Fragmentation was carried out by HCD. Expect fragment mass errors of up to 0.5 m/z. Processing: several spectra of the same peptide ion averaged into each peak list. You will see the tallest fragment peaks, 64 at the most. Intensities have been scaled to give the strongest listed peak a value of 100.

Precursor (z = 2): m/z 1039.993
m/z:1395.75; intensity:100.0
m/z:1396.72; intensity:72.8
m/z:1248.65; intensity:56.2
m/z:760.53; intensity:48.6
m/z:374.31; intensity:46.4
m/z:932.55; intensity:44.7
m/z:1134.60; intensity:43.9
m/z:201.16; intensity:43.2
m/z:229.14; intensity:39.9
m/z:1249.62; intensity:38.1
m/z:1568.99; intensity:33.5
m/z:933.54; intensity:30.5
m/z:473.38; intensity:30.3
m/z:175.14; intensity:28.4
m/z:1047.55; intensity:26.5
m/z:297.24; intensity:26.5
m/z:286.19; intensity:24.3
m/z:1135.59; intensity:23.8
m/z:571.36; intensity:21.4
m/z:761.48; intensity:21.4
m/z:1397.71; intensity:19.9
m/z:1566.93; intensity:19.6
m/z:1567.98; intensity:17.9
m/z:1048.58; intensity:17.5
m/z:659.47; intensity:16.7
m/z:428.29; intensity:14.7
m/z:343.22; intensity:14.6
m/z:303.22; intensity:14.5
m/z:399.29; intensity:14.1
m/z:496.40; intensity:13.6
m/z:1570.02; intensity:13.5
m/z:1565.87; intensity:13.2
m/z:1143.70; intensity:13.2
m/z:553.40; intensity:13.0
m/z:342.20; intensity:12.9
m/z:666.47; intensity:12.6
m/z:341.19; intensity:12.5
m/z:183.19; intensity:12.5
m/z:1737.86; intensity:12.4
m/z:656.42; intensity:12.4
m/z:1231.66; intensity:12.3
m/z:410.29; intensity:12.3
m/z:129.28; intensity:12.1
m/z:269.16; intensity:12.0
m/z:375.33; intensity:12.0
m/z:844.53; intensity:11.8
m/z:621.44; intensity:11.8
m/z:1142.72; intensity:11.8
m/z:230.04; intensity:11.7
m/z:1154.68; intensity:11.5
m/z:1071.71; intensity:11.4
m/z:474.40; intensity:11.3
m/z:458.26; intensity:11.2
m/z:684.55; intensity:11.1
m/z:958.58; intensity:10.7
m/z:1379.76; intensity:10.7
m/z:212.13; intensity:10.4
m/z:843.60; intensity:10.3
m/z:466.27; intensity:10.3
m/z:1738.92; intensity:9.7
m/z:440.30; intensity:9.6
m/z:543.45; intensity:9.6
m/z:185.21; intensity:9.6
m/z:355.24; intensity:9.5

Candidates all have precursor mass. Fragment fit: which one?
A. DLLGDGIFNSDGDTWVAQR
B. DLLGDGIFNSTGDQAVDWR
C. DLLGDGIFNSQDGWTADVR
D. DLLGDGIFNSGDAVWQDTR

Best fit: A

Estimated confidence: 0.99
Marked peaks: 175.14 [y1] | 201.16 [a2] | 212.13 [b2-NH3] | 229.14 [b2] | 286.19 [y2-NH3] | 303.22 [y2] | 342.20 [b3] | 374.31 [y3] | 375.33 [y3 isotope] | 399.29 [b4] | 473.38 [y4] | 474.40 [y4 isotope] | 496.40 [b5-H2O] | 543.45 [a6] | 553.40 [b6-H2O] | 571.36 [b6] | 656.42 [a7] | 659.47 [y5] | 666.47 [b7-H2O] | 684.55 [b7] | 760.53 [y6] | 761.48 [y6 isotope] | 932.55 [y8] | 933.54 [y8 isotope] | 1047.55 [y9] | 1048.58 [y9 isotope] | 1134.60 [y10] | 1135.59 [y10 isotope] | 1231.66 [y11-NH3] | 1248.65 [y11] | 1249.62 [y11 isotope] | 1395.75 [y12] | 1396.72 [y12 isotope] | 1565.87 [y14] | 1737.86 [y16] | 1738.92 [y16 isotope]